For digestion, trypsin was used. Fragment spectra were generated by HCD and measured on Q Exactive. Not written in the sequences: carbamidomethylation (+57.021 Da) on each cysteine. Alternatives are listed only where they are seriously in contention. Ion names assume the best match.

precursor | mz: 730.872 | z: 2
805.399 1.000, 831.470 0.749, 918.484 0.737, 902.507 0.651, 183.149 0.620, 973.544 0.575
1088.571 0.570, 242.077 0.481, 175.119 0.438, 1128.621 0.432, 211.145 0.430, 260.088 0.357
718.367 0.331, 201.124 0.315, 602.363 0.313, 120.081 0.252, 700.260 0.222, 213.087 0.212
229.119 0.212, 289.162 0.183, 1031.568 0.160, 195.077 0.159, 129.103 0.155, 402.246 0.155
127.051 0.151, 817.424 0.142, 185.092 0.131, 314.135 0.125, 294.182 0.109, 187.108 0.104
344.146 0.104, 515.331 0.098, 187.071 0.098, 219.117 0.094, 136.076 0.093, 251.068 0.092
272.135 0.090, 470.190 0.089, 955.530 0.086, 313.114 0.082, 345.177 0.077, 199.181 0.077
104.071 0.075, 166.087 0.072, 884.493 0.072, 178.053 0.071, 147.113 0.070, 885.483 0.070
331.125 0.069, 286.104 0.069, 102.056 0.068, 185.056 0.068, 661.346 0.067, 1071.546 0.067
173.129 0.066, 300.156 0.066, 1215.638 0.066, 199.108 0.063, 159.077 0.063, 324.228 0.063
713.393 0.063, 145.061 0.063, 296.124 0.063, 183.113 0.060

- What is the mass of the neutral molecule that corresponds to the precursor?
  1459.729 Da, found by subtracting 1.00728 from the m/z and multiplying the difference by 2.

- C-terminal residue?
  Arginine (R)

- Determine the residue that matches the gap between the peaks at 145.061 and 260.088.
  Taking the difference yields 115.027, in agreement with aspartate (D), residue mass 115.027.

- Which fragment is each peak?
  831.470,y7+
902.507,y8+
973.544,y9+
1088.571,y10+
242.077,b3-H2O+
175.119,y1+
260.088,b3+
201.124,internal-SL
602.363,y5+
229.119,internal-DL
289.162,y2+
402.246,y3+
127.051,b2-H2O+
344.146,internal-DLD
515.331,y4+
187.071,internal-DA
272.135,y2-NH3+
470.190,b5-H2O+
955.530,y9-H2O+
884.493,y8-H2O+
885.483,y8-NH3+
1071.546,y10-NH3+
173.129,internal-SL-CO
300.156,internal-LDA
159.077,internal-DA-CO
713.393,y6-NH3+
145.061,b2+
183.113,internal-SL-H2O

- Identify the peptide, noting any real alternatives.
  GSDLDAATQSLLNR
Assignment confidence: firm, 99%
Next best: -

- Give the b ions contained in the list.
  b2 and b3.

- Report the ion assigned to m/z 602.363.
  m/z 602.363 corresponds to y5+, i.e. the last 5 residues (SLLNR), charge 1+.

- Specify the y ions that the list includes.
  y1, y2, y3, y4, y5, y7, y8, y9 and y10.